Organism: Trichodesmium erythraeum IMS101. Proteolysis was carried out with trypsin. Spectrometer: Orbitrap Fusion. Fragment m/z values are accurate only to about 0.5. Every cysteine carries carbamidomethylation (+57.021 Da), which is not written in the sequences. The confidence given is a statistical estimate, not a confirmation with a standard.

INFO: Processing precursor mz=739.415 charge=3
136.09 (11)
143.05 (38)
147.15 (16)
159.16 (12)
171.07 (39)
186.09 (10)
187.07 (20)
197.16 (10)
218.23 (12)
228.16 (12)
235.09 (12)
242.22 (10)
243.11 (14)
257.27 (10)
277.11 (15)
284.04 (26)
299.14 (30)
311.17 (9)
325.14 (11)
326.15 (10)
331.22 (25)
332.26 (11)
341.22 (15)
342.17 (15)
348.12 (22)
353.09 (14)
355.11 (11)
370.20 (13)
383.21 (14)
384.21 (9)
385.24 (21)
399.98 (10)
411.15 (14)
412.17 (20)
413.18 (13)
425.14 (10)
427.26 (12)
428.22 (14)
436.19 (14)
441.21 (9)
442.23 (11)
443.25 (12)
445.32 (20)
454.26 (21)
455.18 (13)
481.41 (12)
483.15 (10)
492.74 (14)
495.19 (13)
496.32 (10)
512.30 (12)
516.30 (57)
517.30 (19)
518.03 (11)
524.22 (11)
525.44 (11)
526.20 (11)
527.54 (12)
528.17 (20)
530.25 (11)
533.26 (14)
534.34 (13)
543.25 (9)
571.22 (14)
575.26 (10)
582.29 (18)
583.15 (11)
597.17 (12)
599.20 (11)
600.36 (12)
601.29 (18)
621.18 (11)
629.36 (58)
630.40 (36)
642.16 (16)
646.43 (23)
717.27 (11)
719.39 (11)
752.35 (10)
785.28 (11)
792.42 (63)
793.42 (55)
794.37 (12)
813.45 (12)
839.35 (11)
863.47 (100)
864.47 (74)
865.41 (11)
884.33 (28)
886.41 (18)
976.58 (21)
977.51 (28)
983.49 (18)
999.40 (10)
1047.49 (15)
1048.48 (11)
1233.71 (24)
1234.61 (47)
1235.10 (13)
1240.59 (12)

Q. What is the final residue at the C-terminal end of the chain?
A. Lysine (K).

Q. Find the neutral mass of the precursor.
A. 2215.223 Da, found by subtracting 1.00728 from the m/z and multiplying the difference by 3.

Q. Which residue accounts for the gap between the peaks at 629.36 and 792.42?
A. The match is tyrosine (Y): gap 163.06, residue mass 163.06.

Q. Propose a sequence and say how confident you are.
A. AVLTSAVQNVGEAIAYIANLAK
How sure: 99%

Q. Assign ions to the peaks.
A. Imm-Y at 136.09 | a2 at 143.05 | y1 at 147.15 | b2 at 171.07 | y2 at 218.23 | y3 at 331.22 | b4 at 385.24 | y4-H2O at 427.26 | y4-NH3 at 428.22 | y4 at 445.32 | b5-H2O at 454.26 | y5 at 516.30 | y5 13C at 517.30 | b6 at 543.25 | y6 at 629.36 | y7 at 792.42 | y8 at 863.47 | b18^2+ at 886.41 | y9 at 976.58 | b10 at 983.49 | y12 at 1233.71 | b13 at 1240.59

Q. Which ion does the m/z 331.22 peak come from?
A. The signal at m/z 331.22 is annotated y3: the last 3 residues (LAK), charge 1+.

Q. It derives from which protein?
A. Basic membrane lipoprotein (Tery_3674, Q10YD9), residues 270 to 291.

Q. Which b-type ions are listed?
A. b2, b4, b6, b10, b13 and b18.

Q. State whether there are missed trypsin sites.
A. No missed cleavages.